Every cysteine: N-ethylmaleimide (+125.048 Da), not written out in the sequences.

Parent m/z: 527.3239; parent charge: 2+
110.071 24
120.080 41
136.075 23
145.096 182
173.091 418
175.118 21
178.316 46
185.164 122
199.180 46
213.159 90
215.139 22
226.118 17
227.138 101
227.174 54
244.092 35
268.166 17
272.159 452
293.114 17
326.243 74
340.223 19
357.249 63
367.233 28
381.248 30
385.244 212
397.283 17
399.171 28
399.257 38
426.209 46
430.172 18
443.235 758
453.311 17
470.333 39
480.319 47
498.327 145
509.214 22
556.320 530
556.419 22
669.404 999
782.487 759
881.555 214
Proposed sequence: TAVILIPNGR [confident, 99%]
Mods: none
Error: -0.9 ppm
Matched intensity: 91%
Bond coverage: 6 of 9
Stretches of unproven order: T1-A2, P7-G9
What each peak is: 145.096 a2, 173.091 b2, 175.118 y1, 185.164 VI-CO internal, 199.180 IL-CO internal, 213.159 VI internal, 227.174 IL internal, 272.159 b3, 326.243 VIL internal, 357.249 a4, 367.233 b4-H2O, 385.244 b4, 397.283 AVIL internal, 426.209 y4-NH3, 443.235 y4, 470.333 a5, 480.319 b5-H2O, 498.327 b5, 556.320 y5, 669.404 y6, 782.487 y7, 881.555 y8

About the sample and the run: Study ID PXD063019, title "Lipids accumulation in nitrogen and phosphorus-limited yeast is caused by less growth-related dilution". Species listed for the study: Yarrowia lipolytica and Rhodotorula toruloides. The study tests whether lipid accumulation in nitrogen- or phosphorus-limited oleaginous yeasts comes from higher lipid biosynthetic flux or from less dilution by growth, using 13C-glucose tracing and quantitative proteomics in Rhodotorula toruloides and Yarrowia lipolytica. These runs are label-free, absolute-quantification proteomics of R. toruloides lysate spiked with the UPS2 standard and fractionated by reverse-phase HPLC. Experimental condition: strain: IFO0880; material: cells; method: label-free data-dependent acquisition, Orbitrap Fusion Lumos. The enzyme used for digestion was trypsin. The peptide ions were fragmented by HCD.